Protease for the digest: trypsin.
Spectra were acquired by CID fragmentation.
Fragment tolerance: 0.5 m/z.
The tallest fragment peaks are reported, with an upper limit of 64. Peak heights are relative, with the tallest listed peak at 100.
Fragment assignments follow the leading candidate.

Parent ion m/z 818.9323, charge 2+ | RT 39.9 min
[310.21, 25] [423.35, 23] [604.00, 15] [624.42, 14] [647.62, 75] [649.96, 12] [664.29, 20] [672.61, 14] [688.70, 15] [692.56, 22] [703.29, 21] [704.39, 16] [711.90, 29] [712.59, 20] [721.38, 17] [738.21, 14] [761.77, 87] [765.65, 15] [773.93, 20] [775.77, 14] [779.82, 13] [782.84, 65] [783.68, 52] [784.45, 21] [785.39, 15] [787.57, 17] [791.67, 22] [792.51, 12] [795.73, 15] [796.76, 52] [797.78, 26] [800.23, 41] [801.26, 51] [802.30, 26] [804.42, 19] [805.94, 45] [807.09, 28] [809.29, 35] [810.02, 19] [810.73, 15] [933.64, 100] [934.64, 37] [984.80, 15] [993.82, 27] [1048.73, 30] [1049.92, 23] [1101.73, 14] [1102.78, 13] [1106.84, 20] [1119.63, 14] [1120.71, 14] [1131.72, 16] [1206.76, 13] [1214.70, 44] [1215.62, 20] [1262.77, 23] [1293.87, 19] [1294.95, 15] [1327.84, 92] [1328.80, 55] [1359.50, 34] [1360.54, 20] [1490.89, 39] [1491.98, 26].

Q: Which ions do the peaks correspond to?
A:
y2	310.21
y3	423.35
y10²⁺	604.00
y11²⁺	647.62
y12²⁺	711.90
y13²⁺	761.77
p-H2O²⁺	810.02
y7	933.64
y7 M+1	934.64
y8	1048.73
y8 M+1	1049.92
y9-H2O or b10	1101.73
y9	1119.63
y10	1206.76
b11	1214.70
b11 M+1	1215.62
y11	1293.87
y11 M+1	1294.95
b12	1327.84
b12 M+1	1328.80
b13	1490.89
b13 M+1	1491.98

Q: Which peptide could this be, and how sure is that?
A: DVESSADIRQILYK 99%

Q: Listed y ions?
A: y2, y3, y7, y8, y9, y10, y11, y12 and y13.

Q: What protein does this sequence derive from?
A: Serine protease Do-like HtrB (htrB, Q9R9I1), residues 411 to 424.